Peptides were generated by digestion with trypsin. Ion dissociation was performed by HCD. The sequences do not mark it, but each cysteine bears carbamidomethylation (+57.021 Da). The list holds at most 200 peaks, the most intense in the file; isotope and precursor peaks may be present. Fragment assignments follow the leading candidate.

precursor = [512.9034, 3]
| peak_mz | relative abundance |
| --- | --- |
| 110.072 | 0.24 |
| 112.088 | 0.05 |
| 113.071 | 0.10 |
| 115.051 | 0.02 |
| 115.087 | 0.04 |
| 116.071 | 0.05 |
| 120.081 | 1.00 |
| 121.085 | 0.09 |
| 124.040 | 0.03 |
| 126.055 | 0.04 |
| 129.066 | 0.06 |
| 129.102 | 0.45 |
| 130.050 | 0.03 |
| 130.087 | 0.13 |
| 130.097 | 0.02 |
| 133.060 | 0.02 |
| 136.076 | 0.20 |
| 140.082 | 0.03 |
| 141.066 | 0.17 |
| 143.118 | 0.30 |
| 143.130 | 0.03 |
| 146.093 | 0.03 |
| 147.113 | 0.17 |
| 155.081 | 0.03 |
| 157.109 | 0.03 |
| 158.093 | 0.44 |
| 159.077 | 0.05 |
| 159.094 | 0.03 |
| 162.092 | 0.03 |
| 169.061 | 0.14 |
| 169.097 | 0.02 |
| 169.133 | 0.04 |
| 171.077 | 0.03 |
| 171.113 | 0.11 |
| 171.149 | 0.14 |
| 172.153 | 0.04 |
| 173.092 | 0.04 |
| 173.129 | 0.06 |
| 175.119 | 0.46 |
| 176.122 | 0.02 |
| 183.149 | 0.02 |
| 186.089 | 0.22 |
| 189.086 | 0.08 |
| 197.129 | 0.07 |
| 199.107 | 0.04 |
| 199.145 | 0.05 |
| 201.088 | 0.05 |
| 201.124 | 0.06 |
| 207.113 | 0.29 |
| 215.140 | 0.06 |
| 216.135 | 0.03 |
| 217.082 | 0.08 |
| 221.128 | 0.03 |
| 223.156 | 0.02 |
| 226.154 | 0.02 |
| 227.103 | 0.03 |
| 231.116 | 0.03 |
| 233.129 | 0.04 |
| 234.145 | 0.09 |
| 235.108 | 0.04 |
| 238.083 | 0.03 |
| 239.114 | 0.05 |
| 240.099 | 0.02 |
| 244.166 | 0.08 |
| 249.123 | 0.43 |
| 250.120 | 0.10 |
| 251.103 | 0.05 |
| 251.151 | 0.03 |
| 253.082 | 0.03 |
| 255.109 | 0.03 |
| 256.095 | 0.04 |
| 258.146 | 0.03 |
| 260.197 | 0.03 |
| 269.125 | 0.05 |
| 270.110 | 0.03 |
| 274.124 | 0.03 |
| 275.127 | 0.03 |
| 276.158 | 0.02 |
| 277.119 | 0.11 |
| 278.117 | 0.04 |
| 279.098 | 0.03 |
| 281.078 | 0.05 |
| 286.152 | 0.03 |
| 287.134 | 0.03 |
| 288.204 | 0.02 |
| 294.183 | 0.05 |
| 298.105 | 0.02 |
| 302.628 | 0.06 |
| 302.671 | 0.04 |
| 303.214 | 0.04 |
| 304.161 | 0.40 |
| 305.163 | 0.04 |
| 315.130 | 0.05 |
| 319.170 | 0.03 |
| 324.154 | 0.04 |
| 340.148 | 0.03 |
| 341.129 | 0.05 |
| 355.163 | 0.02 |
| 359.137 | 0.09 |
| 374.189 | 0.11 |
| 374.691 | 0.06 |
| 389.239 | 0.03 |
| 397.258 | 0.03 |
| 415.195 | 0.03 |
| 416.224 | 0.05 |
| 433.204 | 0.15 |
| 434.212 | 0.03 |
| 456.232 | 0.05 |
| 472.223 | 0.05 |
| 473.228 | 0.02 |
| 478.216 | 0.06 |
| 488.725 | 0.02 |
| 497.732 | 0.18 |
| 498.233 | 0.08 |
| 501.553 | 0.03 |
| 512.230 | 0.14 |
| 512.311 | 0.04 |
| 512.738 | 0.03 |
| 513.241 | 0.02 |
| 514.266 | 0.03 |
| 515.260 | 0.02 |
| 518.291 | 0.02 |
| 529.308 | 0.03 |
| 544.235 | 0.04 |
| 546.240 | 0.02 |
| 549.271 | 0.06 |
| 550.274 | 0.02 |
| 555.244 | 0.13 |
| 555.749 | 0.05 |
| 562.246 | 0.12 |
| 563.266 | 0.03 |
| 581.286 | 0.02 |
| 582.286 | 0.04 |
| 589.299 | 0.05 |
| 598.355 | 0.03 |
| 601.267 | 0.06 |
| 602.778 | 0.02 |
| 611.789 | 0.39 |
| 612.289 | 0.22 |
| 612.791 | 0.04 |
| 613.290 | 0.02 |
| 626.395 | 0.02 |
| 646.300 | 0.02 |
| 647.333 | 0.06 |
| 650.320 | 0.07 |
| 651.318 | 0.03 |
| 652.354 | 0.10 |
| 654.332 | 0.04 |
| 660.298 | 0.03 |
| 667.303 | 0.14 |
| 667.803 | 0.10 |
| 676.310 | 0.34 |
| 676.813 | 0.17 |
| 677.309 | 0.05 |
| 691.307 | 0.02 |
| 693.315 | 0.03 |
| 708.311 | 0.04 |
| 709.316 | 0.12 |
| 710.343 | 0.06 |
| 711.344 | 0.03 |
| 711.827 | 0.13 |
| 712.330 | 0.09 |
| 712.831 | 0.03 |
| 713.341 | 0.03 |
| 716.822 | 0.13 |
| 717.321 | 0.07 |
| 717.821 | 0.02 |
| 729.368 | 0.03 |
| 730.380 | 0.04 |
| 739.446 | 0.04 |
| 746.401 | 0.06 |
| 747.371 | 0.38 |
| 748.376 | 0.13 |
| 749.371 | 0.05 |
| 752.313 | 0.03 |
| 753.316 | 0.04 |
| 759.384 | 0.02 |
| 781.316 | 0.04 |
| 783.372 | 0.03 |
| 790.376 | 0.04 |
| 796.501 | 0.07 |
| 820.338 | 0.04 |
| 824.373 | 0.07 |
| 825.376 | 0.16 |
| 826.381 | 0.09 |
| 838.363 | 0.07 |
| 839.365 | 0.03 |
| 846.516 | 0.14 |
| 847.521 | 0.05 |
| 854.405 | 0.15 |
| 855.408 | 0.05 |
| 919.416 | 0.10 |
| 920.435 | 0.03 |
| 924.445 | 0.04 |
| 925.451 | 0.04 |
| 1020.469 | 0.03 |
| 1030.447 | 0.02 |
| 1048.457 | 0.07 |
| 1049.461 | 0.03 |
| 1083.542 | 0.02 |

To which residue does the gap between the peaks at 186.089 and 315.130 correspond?
The two peaks differ by 129.041; this matches glutamate (E), residue mass 129.043.

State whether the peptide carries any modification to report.
No reportable modification.

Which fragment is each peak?
m/z 175.119: y1 +R
m/z 304.161: y2 +E
m/z 433.204: y3 +E
m/z 562.246: y4 +E
m/z 709.316: y5 +F
m/z 355.163: y5++
m/z 838.363: y6 +E
m/z 497.732: y7++ +R
m/z 555.244: y8++ +D
m/z 611.789: y9++ +L
m/z 676.310: y10++ +E
m/z 711.827: y11++ +A
m/z 186.089: b2 +NA
m/z 315.130: b3 +E
m/z 157.109: y1-H2O
m/z 286.152: y2-H2O
m/z 415.195: y3-H2O
m/z 544.235: y4-H2O
m/z 691.307: y5-H2O
m/z 488.725: y7-H2O++
m/z 546.240: y8-H2O++
m/z 602.778: y9-H2O++
m/z 667.303: y10-H2O++
m/z 169.061: b2-NH3
m/z 298.105: b3-NH3
m/z 158.093: a2
m/z 287.134: a3
m/z 514.266: ELDR internal
m/z 112.088: imm. R-NH3
m/z 120.081: imm. F
m/z 121.085: imm. F iso1
m/z 159.094: a2 iso1
m/z 176.122: y1 iso1
m/z 305.163: y2 iso1
m/z 498.233: y7++ iso1
m/z 555.749: y8++ iso1
m/z 612.289: y9++ iso1
m/z 612.791: y9++ iso2
m/z 613.290: y9++ iso3
m/z 667.803: y10-H2O++ iso1
m/z 676.813: y10++ iso1
m/z 677.309: y10++ iso2
m/z 712.330: y11++ iso1
m/z 712.831: y11++ iso2
m/z 839.365: y6 iso1

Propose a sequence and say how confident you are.
NAELDREFEEER - 99%
Apparently also in the isolation window: FEPTCLEK [z=2] - y1 147.113, b2 277.119, y3 389.239, y4 549.271, y5 650.320, y6 747.371